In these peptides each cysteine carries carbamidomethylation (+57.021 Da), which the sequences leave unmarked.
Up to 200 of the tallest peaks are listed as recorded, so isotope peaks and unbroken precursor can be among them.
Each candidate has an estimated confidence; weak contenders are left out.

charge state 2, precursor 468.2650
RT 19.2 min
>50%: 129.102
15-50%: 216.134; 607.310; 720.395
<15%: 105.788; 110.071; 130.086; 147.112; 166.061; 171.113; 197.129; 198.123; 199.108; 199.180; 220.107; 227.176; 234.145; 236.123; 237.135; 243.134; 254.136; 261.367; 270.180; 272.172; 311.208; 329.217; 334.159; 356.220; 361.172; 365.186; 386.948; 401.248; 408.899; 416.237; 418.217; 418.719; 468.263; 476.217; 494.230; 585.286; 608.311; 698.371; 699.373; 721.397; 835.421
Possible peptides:
* SKLIEMSK (confidence 99%)
PTMs: none | Formula: C40H74N10O13S | Calculated mass: 934.5158 Da | Explained intensity: 73% | Bond coverage: 6 of 7 | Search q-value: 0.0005 | Residues whose order the peaks leave open: S1-K2
Peaks accounted for: y1 (147.112), y2 (234.145), y3 (365.186), y4 (494.230), y5 (607.310), y6 (720.395), b2 (216.134), b3 (329.217), y1-H2O (129.102), y1-NH3 (130.086), y4-H2O (476.217), y7-NH3^2 (416.237), b2-H2O (198.123), b2-NH3 (199.108), b3-H2O (311.208), parent^2 (468.263), internal LI-CO (199.180), internal LI (227.176), internal IE (243.134), internal LIE (356.220), y5 13C (608.311), y6 13C (721.397)

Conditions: Experimental condition: organism: Plasmodium falciparum. enzyme=trypsin. The technique used to fragment the peptides was HCD.